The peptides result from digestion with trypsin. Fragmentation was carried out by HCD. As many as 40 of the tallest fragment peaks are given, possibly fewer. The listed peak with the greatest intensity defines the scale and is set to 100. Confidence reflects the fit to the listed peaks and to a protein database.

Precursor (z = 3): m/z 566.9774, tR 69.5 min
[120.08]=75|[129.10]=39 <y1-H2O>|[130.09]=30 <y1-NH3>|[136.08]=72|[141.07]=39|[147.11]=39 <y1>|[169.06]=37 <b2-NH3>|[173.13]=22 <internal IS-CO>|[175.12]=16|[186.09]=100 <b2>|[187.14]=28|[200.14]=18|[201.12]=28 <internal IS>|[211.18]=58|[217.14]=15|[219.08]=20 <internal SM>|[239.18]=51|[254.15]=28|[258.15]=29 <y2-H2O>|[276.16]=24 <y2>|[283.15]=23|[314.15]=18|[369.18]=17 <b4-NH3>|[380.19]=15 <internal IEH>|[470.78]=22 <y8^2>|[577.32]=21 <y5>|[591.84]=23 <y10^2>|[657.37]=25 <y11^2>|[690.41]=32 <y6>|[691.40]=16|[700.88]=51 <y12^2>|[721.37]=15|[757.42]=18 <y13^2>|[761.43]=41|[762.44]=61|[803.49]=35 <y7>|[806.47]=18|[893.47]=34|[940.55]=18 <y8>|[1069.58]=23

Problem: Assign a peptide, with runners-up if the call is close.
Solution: ANISMIEHLLTTVEK - 99%

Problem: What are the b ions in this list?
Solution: b2.

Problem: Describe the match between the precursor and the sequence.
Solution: The calculated value is m/z 566.9747, and the resulting error is +4.8 ppm.